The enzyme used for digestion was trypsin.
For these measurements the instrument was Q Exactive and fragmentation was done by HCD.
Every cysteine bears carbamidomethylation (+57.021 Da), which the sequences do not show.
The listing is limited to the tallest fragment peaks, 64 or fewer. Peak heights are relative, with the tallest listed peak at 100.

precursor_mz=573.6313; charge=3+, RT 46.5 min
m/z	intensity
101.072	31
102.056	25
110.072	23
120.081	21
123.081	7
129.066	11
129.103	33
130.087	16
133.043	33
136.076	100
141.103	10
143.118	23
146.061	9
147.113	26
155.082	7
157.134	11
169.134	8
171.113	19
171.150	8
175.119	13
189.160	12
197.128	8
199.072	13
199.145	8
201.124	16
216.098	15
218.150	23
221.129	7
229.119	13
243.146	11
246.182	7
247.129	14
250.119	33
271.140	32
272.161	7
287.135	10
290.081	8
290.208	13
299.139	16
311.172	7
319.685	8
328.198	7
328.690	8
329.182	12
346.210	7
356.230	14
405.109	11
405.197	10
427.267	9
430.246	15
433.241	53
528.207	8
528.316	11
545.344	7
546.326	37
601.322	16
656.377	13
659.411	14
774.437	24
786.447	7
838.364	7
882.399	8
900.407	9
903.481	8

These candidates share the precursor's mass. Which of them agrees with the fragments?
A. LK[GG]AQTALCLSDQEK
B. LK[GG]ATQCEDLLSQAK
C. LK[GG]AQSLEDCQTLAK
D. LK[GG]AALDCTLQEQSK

B, LK[GG]ATQCEDLLSQAK. Matched fragment ions of the b and y series: 5 for A, 13 for B, 4 for C and 3 for D.

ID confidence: 99%
Explained peaks: y1 +K = 147.113 | y2 +A = 218.150 | y3 +Q = 346.210 | y4 +S = 433.241 | y5 +L = 546.326 | y6 +L = 659.411 | y7 +D = 774.437 | y8 +E = 903.481 | b2 +LK[GG] = 356.230 | b3 +A = 427.267 | b4 +T = 528.316 | b5 +Q = 656.377 | b5++ = 328.690 | y1-H2O = 129.103 | y1-NH3 = 130.087 | y2-NH3 = 201.124 | y3-H2O = 328.198 | y3-NH3 = 329.182 | b5-H2O++ = 319.685 | internal-SQA = 287.135 | internal-CED = 405.109 | imm Q = 101.072 | imm E = 102.056 | imm C(cam) = 133.043